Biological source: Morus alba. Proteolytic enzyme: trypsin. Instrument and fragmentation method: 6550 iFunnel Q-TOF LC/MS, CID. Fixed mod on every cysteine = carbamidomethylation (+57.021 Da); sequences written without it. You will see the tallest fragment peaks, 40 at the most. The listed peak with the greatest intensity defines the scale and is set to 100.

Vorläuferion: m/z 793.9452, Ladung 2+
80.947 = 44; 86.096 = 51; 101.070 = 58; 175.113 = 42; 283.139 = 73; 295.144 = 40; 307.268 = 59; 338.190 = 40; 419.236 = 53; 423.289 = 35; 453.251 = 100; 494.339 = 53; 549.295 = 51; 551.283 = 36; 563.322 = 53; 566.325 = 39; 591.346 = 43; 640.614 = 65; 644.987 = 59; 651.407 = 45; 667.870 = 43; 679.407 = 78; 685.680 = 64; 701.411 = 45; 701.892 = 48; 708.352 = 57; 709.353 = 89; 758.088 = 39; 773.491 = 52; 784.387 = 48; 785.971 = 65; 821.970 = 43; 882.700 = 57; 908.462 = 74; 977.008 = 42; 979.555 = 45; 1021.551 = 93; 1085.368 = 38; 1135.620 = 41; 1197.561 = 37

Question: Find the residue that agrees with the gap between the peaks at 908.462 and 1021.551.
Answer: The distance between the peaks is 113.089, which fits the residue mass of leucine or isoleucine (L/I), 113.084.

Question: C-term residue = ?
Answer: Residue: arginine (R).

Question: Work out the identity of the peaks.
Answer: 419.236 -> y3 | 708.352 -> y6 | 908.462 -> y8 | 1021.551 -> y9 | 701.411 -> y13^2+ | 283.139 -> b3 | 453.251 -> b5 | 566.325 -> b6 | 679.407 -> b7 | 549.295 -> b6-NH3 | 86.096 -> imm L/I

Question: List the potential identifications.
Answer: ANPVALLLSSAMMLR, 99%

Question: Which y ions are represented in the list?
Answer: y3, y6, y8, y9 and y13.

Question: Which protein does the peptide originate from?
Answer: Isocitrate dehydrogenase [NAD] regulatory subunit 1 (L484_006591, W9S8T8, Morus notabilis), residues 305 to 319.

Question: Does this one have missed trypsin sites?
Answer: No missed sites.